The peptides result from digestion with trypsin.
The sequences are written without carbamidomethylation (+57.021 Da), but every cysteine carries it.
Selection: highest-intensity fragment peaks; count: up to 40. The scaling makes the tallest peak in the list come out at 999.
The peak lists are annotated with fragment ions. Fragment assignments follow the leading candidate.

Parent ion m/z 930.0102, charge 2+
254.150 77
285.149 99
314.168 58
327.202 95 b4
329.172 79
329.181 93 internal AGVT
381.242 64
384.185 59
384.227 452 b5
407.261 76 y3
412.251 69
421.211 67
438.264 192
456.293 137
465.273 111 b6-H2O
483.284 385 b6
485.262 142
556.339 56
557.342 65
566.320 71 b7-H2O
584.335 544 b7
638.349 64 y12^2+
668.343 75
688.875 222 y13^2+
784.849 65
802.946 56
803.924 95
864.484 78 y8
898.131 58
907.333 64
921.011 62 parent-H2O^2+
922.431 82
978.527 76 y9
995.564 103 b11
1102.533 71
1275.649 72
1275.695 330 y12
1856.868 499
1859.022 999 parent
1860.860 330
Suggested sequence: GVVAGVTPVTNPTSTAIFK (prob. 90%)
PTMs: none; Precursor error: -7.6 ppm; Intensity explained: 59%; Backbone bonds with an ion: 7 of 18; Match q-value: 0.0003; Neutral mass: 1858.006 Da; Peptide ends: one end was not made by the enzyme; Order not fixed by the main ion series: G1-A4, P8-T10, P12-A16, I17-K19